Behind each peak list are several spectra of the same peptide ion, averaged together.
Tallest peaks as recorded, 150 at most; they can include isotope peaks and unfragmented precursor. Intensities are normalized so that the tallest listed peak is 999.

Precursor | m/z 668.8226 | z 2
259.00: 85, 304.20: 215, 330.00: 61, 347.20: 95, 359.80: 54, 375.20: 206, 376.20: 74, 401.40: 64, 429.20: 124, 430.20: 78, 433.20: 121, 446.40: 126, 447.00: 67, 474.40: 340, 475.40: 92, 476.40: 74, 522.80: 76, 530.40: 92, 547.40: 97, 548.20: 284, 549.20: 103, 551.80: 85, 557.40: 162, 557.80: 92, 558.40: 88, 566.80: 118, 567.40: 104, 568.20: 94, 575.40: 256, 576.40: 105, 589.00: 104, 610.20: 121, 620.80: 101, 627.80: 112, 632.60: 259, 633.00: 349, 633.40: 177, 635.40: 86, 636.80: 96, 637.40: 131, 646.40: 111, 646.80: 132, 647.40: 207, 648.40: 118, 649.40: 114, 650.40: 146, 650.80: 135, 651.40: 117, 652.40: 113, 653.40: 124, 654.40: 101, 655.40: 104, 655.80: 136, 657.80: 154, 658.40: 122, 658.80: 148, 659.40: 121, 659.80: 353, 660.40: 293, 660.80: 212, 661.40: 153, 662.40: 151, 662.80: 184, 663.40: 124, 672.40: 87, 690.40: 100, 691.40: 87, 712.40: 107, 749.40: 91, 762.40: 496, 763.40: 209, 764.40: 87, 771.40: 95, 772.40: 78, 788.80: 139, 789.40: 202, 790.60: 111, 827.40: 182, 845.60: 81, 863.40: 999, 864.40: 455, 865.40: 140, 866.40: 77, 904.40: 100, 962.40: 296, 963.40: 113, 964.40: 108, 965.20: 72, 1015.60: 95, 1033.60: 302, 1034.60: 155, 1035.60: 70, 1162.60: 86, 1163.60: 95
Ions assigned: y3 +EER at 433.20, y4 +D at 548.20, y5 +V at 647.40, y6 +D at 762.40, y7 +T at 863.40, y8 +V at 962.40, y9 +A at 1033.60, y10^2 +V at 566.80, b4 at 375.20, b5 +V at 474.40, b6 +T at 575.40, b7 +D at 690.40, b8 +V at 789.40, b9 +D at 904.40, b11 +EE at 1162.60, b7-H2O at 672.40, b8-H2O at 771.40, a4 at 347.20, y2 or b3 at 304.20, prec-H2O^2 at 659.80, b4 13C at 376.20, b5 13C at 475.40, y4 13C at 549.20, b6 13C at 576.40, y6 13C at 763.40, b8 13C at 790.60, y7 13C at 864.40, y8 13C at 963.40, y9 13C at 1034.60
Best hit: GFVAVTDVDEER, high
Calculated mass: 1335.6307 Da | Backbone bonds with an ion: 9 of 11 | Stretches of unproven order: G1-F2

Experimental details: In terms of species, the sample is from Danio rerio. Fragmentation method: CID. Expect fragment mass errors of up to 0.5 m/z.